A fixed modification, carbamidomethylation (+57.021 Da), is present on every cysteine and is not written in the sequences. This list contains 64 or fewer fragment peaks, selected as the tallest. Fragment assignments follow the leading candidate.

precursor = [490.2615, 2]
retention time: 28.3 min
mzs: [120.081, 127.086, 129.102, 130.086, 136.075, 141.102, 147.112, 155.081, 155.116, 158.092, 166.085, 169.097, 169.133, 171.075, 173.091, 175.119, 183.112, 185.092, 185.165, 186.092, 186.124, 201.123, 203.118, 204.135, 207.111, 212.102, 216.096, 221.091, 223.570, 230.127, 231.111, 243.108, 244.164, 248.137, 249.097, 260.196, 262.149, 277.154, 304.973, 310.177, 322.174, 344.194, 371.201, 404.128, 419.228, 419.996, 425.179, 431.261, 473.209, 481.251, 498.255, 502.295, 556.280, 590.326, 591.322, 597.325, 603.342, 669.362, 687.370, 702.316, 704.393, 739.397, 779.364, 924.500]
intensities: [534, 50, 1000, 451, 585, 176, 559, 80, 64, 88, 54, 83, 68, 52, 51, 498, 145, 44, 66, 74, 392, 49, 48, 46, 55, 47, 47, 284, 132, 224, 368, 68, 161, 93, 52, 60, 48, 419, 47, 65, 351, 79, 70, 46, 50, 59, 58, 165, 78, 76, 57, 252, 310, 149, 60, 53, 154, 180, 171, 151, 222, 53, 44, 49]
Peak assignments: 120.081 imm F, 129.102 y1-H2O, 130.086 y1-NH3, 147.112 y1, 243.108 int. AGN, 248.137 a2, 260.196 y2, 431.261 y4, 481.251 p-H2O++, 502.295 y5, 603.342 y6, 687.370 y7-NH3, 702.316 b7-H2O, 704.393 y7
Sequence: QFTTAGNLK
Certainty: 0.99
Next best: -
Mods: none | Calculated mass: 978.5134 Da | Backbone bonds with an ion: 6 of 8 | Order not fixed by the main ion series: Q1-F2, G6-N7

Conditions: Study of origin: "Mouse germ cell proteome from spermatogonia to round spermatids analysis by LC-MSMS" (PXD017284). Source species: Mus musculus. Recorded for this sample: material: male germ cells; fraction: fraction 3. The peptides come from proteins digested with trypsin. MS/MS on Q Exactive HF, fragmentation by HCD.